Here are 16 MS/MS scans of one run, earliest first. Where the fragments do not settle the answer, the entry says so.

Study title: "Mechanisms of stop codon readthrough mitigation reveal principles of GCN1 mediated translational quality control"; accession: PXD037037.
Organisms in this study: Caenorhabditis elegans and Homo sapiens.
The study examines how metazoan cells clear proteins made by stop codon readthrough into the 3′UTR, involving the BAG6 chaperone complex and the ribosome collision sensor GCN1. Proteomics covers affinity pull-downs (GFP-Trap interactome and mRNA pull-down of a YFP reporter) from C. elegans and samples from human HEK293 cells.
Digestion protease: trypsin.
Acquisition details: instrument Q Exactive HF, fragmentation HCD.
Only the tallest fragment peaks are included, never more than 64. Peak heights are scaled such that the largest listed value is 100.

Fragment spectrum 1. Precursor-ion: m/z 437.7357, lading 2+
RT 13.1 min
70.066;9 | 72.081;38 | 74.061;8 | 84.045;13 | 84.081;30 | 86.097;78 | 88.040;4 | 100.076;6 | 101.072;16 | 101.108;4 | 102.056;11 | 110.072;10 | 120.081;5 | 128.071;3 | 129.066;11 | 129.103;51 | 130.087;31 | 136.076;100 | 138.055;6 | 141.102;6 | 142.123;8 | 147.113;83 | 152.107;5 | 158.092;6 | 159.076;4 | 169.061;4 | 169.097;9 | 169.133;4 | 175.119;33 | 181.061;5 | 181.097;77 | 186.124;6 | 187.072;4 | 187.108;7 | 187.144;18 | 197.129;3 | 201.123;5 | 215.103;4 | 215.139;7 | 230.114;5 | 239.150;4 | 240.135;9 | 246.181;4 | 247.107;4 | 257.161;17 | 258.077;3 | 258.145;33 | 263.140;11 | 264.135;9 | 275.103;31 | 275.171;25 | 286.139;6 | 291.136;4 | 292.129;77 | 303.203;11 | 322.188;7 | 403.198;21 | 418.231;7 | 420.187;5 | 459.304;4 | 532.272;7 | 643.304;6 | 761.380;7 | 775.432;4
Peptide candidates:
#1 LTQNN[Deamidated]GVK (98%)
Fragment assignments: 147.113 -> y1 | 86.097 -> immonium L/I | 129.103 -> y1-H2O | 72.081 -> immonium V | 130.087 -> y1-NH3 | 84.081 -> immonium K-NH3 | 187.144 -> a2 | 101.072 -> immonium Q | 84.045 -> immonium Q-NH3 | 303.203 -> y3 | 74.061 -> immonium T | 761.380 -> y7 | 418.231 -> y4 | 215.139 -> b2 | 532.272 -> y5 | 643.304 -> y6-NH3 | 246.181 -> y2 | 101.108 -> immonium K | 197.129 -> b2-H2O

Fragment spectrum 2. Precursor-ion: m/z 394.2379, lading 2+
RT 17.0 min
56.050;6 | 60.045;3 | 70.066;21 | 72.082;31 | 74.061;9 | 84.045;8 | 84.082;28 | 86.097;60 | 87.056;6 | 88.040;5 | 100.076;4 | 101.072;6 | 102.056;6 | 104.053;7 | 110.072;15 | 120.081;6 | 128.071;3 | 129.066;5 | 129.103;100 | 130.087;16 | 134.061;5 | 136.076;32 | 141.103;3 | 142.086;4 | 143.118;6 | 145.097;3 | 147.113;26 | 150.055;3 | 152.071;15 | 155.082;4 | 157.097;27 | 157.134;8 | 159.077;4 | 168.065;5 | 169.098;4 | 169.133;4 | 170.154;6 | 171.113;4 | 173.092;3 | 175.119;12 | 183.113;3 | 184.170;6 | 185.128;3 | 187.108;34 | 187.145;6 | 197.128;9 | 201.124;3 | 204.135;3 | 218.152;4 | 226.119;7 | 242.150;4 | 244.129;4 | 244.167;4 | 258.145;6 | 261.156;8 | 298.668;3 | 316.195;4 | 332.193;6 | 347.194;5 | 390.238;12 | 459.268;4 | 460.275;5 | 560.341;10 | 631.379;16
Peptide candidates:
#1 GVAGIK[Carboxymethyl]GK (75%)
Fragment assignments: 129.103 -> a2 | 86.097 -> immonium L/I | 187.108 -> y2-NH3 | 72.082 -> immonium V | 84.082 -> immonium K-NH3 | 157.097 -> b2 | 147.113 -> y1 | 130.087 -> y1-NH3 | 631.379 -> y6 | 390.238 -> y3 | 560.341 -> y5 | 143.118 -> internal VA-CO | 101.072 -> internal AG-CO | 129.066 -> internal AG | 171.113 -> internal VA | 316.195 -> y6^2 | 242.150 -> internal AGI | 244.129 -> internal K[Carboxymethyl]G | 204.135 -> y2

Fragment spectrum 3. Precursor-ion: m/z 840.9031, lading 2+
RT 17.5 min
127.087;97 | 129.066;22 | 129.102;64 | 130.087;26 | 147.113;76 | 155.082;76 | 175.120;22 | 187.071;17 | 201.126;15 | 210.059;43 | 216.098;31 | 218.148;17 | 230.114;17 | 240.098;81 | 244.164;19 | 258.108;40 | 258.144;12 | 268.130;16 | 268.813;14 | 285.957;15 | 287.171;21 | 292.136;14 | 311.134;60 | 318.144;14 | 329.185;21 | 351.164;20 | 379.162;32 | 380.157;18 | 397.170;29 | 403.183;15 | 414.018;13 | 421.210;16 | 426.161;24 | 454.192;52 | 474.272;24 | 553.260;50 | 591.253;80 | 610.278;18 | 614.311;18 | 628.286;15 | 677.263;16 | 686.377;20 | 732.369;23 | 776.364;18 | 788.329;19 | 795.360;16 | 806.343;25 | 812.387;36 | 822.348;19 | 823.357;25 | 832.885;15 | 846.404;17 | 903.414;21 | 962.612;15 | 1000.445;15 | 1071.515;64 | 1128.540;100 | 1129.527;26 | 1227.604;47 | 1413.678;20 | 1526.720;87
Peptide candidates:
#1 GPP[Oxidation]GEVGPAGP[Oxidation]SGDNGRK (75%)
Fragment assignments: 1128.540 -> y12 | 127.087 -> a2 | 1526.720 -> y16 | 240.098 -> internal GP[Oxidation]S-H2O | 155.082 -> b2 | 147.113 -> y1 | 1071.515 -> y11 | 129.102 -> y1-H2O | 454.192 -> b5 | 553.260 -> b6 | 1227.604 -> y13 | 258.108 -> internal GP[Oxidation]S | 812.387 -> y17^2 | 397.170 -> internal PP[Oxidation]GE | 130.087 -> y1-NH3 | 474.272 -> y4 | 129.066 -> internal AG | 903.414 -> y9 | 1413.678 -> y15 | 610.278 -> b7 | 614.311 -> y13^2 | 846.404 -> y8 | 187.071 -> internal GE | 268.130 -> b3

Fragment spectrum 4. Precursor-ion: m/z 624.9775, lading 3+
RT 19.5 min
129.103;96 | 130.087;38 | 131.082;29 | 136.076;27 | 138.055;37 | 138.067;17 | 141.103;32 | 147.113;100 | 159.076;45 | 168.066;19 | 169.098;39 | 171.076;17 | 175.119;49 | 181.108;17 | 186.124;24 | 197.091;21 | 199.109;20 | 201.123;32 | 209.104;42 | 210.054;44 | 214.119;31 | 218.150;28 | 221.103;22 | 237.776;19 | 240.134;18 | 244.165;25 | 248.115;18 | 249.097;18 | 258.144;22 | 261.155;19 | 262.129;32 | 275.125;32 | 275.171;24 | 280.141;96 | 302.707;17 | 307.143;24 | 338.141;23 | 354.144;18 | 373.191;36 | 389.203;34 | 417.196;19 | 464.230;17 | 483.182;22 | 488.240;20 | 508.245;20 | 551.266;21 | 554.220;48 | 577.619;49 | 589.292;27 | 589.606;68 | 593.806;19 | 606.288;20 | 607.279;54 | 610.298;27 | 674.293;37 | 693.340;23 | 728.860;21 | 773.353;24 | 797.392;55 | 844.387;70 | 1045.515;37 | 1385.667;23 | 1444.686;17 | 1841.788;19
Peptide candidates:
#1 AAHHADGLAK[Carbamidomethyl]GLHETC[Carbamidomethyl]K (40%)
Fragment assignments: 147.113 -> y1 | 129.103 -> y1-H2O | 280.141 -> b3 | 844.387 -> y7 | 797.392 -> y14^2 | 577.619 -> y15^3 | 209.104 -> b4^2 | 130.087 -> y1-NH3 | 674.293 -> y5 | 389.203 -> a4 | 262.129 -> b3-H2O | 307.143 -> y2 | 1385.667 -> y12 | 693.340 -> y12^2 | 728.860 -> y13^2 | 488.240 -> b5 | 417.196 -> b4

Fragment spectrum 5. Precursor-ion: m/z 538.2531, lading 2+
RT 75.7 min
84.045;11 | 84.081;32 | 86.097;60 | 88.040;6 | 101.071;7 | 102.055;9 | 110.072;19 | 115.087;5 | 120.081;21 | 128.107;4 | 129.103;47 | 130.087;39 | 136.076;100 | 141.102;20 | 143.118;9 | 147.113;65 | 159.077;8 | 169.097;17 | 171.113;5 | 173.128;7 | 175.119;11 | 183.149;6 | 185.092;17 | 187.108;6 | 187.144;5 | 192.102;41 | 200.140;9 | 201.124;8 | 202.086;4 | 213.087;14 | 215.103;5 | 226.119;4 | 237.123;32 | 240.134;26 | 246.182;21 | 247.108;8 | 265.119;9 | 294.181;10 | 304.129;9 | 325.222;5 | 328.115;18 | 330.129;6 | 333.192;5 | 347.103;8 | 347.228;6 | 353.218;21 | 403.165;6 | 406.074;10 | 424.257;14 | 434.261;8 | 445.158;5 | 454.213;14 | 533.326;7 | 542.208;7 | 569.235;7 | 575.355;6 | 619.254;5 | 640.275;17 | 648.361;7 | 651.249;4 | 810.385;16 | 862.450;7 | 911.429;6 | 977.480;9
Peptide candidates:
#1 YTGIADC[Carbamidomethyl]FK selected as M+1 (99%)
Fragment assignments: 136.076 -> immonium Y | 147.113 -> y1 | 86.097 -> immonium L/I | 129.103 -> y1-H2O | 130.087 -> y1-NH3 | 237.123 -> a2 | 84.081 -> immonium K-NH3 | 120.081 -> immonium F | 640.275 -> y5 | 810.385 -> y7 | 454.213 -> y3 | 294.181 -> y2 | 143.118 -> internal GI-CO | 304.129 -> b3-H2O | 265.119 -> b2 | 247.108 -> b2-H2O | 347.103 -> internal ADC[Carbamidomethyl] | 159.077 -> internal TG | 569.235 -> y4 | 88.040 -> immonium D | 911.429 -> y8 | 171.113 -> internal GI

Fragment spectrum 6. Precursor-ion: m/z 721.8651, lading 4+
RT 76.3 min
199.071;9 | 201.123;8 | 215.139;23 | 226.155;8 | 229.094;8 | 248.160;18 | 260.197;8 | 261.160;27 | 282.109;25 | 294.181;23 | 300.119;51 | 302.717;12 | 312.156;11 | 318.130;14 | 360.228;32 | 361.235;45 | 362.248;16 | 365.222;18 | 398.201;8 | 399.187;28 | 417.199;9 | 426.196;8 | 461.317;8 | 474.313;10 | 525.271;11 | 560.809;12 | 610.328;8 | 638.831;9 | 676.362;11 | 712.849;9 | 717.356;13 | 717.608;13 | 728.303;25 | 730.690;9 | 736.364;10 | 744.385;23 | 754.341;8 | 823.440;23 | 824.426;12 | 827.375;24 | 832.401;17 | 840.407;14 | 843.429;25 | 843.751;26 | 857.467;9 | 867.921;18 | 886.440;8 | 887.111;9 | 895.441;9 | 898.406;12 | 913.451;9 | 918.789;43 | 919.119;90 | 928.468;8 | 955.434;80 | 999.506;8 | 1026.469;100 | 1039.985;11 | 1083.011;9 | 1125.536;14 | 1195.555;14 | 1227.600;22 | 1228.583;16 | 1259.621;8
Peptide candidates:
#1 KPEPRPETNVAGGSGEDRISEPVDAFK selected as M+2 (90%)
Fragment assignments: 919.119 -> y26^3 M+1 | 918.789 -> y26^3 | 843.429 -> y24^3 | 294.181 -> y2 | 365.222 -> y3 | 867.921 -> y17^2 | 832.401 -> y16^2 | 676.362 -> y6 | 525.271 -> b9^2 | 736.364 -> b21^3 | 638.831 -> b12^2 | 226.155 -> b2 | 886.440 -> y25^3 | 610.328 -> b11^2 | 1259.621 -> b24^2

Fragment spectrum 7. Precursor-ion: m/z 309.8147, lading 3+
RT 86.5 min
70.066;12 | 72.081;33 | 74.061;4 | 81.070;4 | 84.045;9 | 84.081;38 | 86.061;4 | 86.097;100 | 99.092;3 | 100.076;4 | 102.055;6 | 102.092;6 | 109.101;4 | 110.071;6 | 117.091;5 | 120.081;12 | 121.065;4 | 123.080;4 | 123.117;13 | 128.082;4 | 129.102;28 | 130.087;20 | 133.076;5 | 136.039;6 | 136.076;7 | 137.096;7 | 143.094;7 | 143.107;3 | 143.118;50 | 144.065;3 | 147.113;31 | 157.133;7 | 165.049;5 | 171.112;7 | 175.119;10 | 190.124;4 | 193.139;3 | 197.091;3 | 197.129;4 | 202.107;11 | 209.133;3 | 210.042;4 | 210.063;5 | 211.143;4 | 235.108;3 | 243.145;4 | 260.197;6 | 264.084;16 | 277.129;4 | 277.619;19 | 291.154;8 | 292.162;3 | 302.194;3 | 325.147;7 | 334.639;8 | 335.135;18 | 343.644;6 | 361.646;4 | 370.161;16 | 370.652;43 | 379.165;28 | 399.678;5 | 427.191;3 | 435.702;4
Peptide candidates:
#1 GLADC[Carbamidomethyl]LIK, carrying a calcium ion in place of two protons (+37.947 Da) at an undetermined site (90%)
Fragment assignments: 86.097 -> immonium L/I | 143.118 -> a2 | 370.652 -> y6-NH3^2 | 84.081 -> immonium K-NH3 | 147.113 -> y1 | 379.165 -> y6^2 | 129.102 -> y1-H2O | 130.087 -> y1-NH3 | 335.135 -> y5-NH3^2 | 370.161 -> y6-H2O^2 | 334.639 -> y5-H2O^2 | 171.112 -> b2 | 343.644 -> y5^2 | 260.197 -> y2 | 74.061 -> y1^2 | 435.702 -> y7^2 | 427.191 -> y7-NH3^2

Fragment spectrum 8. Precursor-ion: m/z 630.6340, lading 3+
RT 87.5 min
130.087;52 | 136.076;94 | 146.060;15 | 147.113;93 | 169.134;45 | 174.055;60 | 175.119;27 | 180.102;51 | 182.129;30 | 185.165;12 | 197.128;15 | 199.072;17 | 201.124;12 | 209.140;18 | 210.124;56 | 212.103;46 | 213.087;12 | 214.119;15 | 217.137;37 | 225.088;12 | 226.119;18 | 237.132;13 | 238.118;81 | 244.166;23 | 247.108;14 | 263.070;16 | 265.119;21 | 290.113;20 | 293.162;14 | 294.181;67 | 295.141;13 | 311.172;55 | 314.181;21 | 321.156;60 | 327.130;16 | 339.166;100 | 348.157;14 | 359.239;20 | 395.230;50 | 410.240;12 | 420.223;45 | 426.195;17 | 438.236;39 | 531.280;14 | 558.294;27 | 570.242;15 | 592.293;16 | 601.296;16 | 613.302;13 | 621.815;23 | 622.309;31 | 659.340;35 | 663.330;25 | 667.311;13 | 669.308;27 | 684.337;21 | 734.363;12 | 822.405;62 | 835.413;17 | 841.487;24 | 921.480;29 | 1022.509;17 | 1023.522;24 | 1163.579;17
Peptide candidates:
#1 CHDTLVVDTATAAATSGEK (80%)
Fragment assignments: 147.113 -> y1 | 130.087 -> y1-NH3 | 669.308 -> b6 | 663.330 -> y7 | 835.413 -> y9 | 592.293 -> y6 | 570.242 -> b5 | 734.363 -> y8

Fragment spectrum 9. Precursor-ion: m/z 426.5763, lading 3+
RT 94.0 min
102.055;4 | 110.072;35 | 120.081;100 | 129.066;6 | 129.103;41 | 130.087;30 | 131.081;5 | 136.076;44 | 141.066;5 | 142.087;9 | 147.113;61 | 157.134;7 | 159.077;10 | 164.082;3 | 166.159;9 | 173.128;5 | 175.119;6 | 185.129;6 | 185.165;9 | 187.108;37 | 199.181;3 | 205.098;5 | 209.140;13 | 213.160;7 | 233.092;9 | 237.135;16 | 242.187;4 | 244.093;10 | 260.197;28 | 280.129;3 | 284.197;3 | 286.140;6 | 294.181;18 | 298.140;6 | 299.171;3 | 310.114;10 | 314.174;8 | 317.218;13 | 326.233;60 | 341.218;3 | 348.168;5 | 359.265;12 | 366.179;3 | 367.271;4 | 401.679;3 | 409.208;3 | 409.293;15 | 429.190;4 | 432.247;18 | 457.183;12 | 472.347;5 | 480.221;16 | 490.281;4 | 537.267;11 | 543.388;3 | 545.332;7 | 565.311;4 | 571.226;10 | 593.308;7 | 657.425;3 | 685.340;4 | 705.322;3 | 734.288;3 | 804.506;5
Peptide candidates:
#1 TGEK[Carboxymethyl]FNAIVLK (75%)
Fragment assignments: 120.081 -> immonium F | 147.113 -> y1 | 129.103 -> y1-H2O | 130.087 -> y1-NH3 | 260.197 -> y2 | 359.265 -> y3 | 159.077 -> b2 | 131.081 -> a2 | 141.066 -> b2-H2O | 472.347 -> y4 | 804.506 -> y7 | 242.187 -> y2-H2O | 102.055 -> immonium E | 543.388 -> y5 | 657.425 -> y6 | 299.171 -> internal NAI | 284.197 -> internal AIV

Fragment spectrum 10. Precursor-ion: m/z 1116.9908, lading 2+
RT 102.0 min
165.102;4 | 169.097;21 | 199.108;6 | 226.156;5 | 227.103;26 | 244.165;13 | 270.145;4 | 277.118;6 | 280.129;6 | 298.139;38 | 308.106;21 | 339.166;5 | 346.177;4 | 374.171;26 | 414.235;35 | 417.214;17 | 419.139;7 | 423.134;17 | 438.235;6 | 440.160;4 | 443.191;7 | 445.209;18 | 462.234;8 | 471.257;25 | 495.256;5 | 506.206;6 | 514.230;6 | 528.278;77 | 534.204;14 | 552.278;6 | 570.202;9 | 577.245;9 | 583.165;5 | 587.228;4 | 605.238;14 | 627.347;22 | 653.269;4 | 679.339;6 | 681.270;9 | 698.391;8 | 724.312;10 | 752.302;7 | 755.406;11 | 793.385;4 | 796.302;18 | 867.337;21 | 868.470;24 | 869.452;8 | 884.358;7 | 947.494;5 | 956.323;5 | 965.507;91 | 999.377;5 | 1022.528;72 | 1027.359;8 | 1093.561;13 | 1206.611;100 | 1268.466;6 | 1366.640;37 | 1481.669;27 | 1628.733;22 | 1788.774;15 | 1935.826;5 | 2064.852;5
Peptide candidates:
#1 APEFC[Carbamidomethyl]FDC[Carbamidomethyl]P[Oxidation]AGPP[Oxidation]GAVGGP[Oxidation]GPK (70%)
Fragment assignments: 1206.611 -> y14 | 965.507 -> y11 | 528.278 -> y6 | 1022.528 -> y12 | 298.139 -> b3 | 1366.640 -> y15 | 414.235 -> y4 | 1481.669 -> y16 | 374.171 -> internal PEF | 227.103 -> internal PE | 471.257 -> y5 | 1628.733 -> y17 | 627.347 -> y7 | 867.337 -> b7 | 169.097 -> b2 | 308.106 -> internal FC[Carbamidomethyl] | 445.209 -> b4 | 796.302 -> internal PEFC[Carbamidomethyl]FD | 417.214 -> a4 | 423.134 -> internal C[Carbamidomethyl]FD | 1788.774 -> y18 | 534.204 -> internal PEFC[Carbamidomethyl] | 605.238 -> b5 | 244.165 -> y2 | 1093.561 -> y13 | 755.406 -> y9 | 724.312 -> a6 | 577.245 -> a5 | 681.270 -> internal PEFC[Carbamidomethyl]F | 570.202 -> internal FC[Carbamidomethyl]FD | 698.391 -> y8 | 1027.359 -> b8 | 752.302 -> b6 | 438.235 -> internal PP[Oxidation]GAV | 199.108 -> internal PE-CO | 277.118 -> internal EF | 1268.466 -> b11 | 280.129 -> b3-H2O | 583.165 -> internal C[Carbamidomethyl]FDC[Carbamidomethyl] | 226.156 -> y2-H2O | 495.256 -> internal PP[Oxidation]GAVG | 1935.826 -> y19 | 339.166 -> internal P[Oxidation]AGP | 999.377 -> a8 | 587.228 -> b5-H2O | 270.145 -> a3

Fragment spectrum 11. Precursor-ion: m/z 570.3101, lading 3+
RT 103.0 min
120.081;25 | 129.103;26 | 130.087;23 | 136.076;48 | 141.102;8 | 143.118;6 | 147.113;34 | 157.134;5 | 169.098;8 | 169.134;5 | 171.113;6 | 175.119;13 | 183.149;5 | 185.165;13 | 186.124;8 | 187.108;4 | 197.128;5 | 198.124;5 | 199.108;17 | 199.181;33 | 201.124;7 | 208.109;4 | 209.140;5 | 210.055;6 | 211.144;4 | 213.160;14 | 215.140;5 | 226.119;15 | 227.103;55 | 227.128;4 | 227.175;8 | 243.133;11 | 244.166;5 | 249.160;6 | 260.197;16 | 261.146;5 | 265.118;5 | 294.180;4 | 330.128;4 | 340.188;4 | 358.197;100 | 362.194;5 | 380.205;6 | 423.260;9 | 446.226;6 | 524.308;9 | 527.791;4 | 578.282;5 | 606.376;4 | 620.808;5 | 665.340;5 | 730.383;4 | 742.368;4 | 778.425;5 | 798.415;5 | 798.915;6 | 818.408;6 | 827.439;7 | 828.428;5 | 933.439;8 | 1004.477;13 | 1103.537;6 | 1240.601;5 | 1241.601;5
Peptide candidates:
#1 ILGK[Carbamidomethyl]HVADYMTYLK (70%)
Fragment assignments: 136.076 -> immonium Y | 147.113 -> y1 | 199.181 -> a2 | 129.103 -> y1-H2O | 130.087 -> y1-NH3 | 260.197 -> y2 | 1004.477 -> y8 | 524.308 -> y4 | 423.260 -> y3 | 933.439 -> y7 | 227.175 -> b2 | 380.205 -> internal GK[Carbamidomethyl]H | 1103.537 -> y9 | 798.915 -> y13^2 M+1 | 818.408 -> y6 | 1241.601 -> y10 M+1 | 1240.601 -> y10 | 620.808 -> y10^2 | 798.415 -> y13^2 | 527.791 -> b9^2 | 606.376 -> b5

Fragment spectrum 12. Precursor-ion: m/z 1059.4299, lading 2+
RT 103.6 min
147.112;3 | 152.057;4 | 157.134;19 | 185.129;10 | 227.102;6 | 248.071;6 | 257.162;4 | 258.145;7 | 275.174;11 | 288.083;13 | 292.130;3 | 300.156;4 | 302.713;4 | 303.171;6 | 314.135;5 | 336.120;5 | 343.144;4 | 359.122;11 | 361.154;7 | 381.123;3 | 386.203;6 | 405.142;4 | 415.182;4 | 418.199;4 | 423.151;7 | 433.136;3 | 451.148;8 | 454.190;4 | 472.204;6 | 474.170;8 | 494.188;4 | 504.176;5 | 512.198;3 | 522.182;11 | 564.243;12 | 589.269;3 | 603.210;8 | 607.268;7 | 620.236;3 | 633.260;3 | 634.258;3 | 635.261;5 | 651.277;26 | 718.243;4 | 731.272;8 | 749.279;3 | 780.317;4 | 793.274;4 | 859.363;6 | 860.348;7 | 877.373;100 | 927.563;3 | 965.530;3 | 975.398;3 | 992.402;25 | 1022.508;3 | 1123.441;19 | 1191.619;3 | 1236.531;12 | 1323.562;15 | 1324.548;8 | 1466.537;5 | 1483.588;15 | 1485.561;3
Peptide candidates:
#1 AIDDGYC[Carbamidomethyl]SLMDPESC[Carbamidomethyl]EQK (99%)
Fragment assignments: 877.373 -> y7 | 651.277 -> y5 | 992.402 -> y8 | 1123.441 -> y9 | 157.134 -> a2 | 1323.562 -> y11 | 1483.588 -> y12 | 288.083 -> internal DDG | 564.243 -> y4 | 1236.531 -> y10 | 275.174 -> y2 | 185.129 -> b2 | 451.148 -> internal DDGY | 731.272 -> internal PESC[Carbamidomethyl]EQ | 603.210 -> internal PESC[Carbamidomethyl]E | 361.154 -> internal C[Carbamidomethyl]SL | 860.348 -> y7-NH3 | 258.145 -> y2-NH3 | 472.204 -> b5 | 248.071 -> internal C[Carbamidomethyl]S | 386.203 -> y3-H2O | 859.363 -> y7-H2O | 227.102 -> internal PE | 314.135 -> internal PES | 635.261 -> b6 | 336.120 -> internal DGY | 780.317 -> y6 | 454.190 -> b5-H2O | 257.162 -> y2-H2O | 343.144 -> internal C[Carbamidomethyl]SL-H2O | 300.156 -> b3 | 415.182 -> b4 | 147.112 -> y1 | 634.258 -> y5-NH3 | 633.260 -> y5-H2O | 381.123 -> internal GYC[Carbamidomethyl]

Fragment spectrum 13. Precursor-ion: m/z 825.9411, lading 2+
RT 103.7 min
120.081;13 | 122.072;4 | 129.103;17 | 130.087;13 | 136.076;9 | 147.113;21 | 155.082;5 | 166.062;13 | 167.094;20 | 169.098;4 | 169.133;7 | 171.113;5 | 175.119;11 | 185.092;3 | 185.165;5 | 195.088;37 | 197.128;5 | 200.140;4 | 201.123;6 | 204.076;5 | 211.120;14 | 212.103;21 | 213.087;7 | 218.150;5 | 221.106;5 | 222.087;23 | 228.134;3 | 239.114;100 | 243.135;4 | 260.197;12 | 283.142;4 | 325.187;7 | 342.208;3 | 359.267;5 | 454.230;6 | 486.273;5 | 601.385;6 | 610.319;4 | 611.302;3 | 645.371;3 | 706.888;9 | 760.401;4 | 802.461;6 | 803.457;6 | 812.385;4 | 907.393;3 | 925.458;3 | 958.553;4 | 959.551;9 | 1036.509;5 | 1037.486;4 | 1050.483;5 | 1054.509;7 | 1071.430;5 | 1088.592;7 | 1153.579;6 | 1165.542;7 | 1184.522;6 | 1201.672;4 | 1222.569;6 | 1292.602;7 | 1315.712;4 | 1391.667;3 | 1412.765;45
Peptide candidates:
#1 THPNIEGVSN[Deamidated]LEVIK (90%)
Fragment assignments: 239.114 -> b2 | 1412.765 -> y13 | 147.113 -> y1 | 212.103 -> internal PN | 129.103 -> y1-H2O | 211.120 -> a2 | 130.087 -> y1-NH3 | 260.197 -> y2 | 706.888 -> y13^2 | 959.551 -> y9 | 325.187 -> internal PNI | 1088.592 -> y10 | 1292.602 -> b12 | 803.457 -> y7 | 454.230 -> internal PNIE | 601.385 -> y5 | 359.267 -> y3 | 221.106 -> b2-H2O | 1050.483 -> b10 | 610.319 -> internal PNIEGV | 200.140 -> internal NI-CO | 1201.672 -> y11 | 1315.712 -> y12 | 243.135 -> internal IE | 1391.667 -> b13 | 228.134 -> internal NI

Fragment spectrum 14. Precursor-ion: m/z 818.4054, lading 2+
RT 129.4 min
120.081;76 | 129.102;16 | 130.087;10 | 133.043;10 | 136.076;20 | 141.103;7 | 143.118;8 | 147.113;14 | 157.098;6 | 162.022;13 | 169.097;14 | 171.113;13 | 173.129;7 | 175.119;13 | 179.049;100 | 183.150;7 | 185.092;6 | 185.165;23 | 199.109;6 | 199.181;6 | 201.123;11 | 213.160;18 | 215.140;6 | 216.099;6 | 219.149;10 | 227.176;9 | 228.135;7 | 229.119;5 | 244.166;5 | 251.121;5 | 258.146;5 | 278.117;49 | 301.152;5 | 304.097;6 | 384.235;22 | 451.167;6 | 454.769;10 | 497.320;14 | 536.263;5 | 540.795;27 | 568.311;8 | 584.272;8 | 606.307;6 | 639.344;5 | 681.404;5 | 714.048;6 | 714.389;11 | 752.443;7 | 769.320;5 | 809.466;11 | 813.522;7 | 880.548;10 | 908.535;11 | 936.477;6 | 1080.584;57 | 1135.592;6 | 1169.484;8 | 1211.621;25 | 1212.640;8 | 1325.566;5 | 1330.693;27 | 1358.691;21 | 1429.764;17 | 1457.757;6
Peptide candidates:
#1 LNRLPSAGVGDMFVC[Carbamidomethyl] (99%)
Fragment assignments: 179.049 -> y1 | 120.081 -> immonium F | 1080.584 -> b11 | 278.117 -> y2 | 540.795 -> b11^2 | 1330.693 -> a13 | 1211.621 -> b12 | 384.235 -> b3 | 1358.691 -> b13 | 1429.764 -> a14 | 129.102 -> internal GV-CO | 497.320 -> b4 | 908.535 -> b9 | 809.466 -> b8 | 133.043 -> immonium C(cam) | 454.769 -> b9^2 | 752.443 -> b7 | 228.135 -> b2 | 157.098 -> internal GV | 451.167 -> internal GDMF | 304.097 -> internal GDM | 185.092 -> internal PS | 216.099 -> internal SAG | 1457.757 -> b14 | 681.404 -> b6

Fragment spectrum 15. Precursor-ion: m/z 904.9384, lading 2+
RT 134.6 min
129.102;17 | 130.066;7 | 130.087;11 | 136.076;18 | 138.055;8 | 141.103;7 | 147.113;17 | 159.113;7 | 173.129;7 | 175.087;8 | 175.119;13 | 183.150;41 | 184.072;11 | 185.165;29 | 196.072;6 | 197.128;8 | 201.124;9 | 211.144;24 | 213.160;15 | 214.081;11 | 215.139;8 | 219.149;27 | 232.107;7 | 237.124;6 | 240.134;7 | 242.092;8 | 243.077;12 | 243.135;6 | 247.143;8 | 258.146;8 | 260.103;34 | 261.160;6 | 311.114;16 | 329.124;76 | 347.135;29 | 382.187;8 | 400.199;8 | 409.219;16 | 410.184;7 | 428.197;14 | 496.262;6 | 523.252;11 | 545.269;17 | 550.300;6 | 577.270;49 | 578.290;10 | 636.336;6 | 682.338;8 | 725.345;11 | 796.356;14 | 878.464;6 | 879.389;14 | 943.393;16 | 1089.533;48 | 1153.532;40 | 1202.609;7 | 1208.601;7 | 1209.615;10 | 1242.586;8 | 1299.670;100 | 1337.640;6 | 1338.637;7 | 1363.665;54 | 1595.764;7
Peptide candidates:
#1 GW[Oxidation]SVPLPIM[Oxidation]ANSDFSR (75%)
Fragment assignments: 1299.670 -> y12-CH4SO | 329.124 -> b3-H2O | 1363.665 -> y12 | 577.270 -> y10^2 | 1089.533 -> y10-CH4SO | 1153.532 -> y10 | 260.103 -> b2 | 347.135 -> b3 | 545.269 -> y10-CH4SO^2 | 409.219 -> y3 | 943.393 -> y8 | 879.389 -> y8-CH4SO | 796.356 -> y7 | 428.197 -> b4-H2O | 175.119 -> y1 | 242.092 -> b2-H2O | 682.338 -> y12^2 | 1202.609 -> y11-CH4SO | 232.107 -> a2

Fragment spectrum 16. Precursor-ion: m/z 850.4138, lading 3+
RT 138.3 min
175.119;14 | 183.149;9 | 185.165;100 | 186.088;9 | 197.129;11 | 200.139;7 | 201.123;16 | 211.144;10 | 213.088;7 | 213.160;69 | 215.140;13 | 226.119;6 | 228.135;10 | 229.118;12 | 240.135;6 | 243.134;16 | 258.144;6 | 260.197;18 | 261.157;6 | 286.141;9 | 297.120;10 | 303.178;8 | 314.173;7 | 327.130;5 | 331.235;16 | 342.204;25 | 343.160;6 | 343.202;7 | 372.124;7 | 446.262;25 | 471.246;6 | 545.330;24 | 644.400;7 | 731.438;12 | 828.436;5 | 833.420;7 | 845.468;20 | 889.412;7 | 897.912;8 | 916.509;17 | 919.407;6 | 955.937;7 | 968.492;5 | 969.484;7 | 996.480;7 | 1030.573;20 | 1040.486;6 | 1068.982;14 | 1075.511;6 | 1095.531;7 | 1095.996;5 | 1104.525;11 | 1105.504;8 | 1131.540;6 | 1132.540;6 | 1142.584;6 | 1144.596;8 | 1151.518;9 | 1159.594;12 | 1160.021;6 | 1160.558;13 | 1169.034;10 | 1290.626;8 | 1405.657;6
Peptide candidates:
#1 SLSVGMKIDGDAFMC[Carbamidomethyl]FRDADIAK selected as M+2 (60%)
Fragment assignments: 446.262 -> y4 | 331.235 -> y3 | 201.123 -> b2 | 200.139 -> y2-H2O | 1095.531 -> y9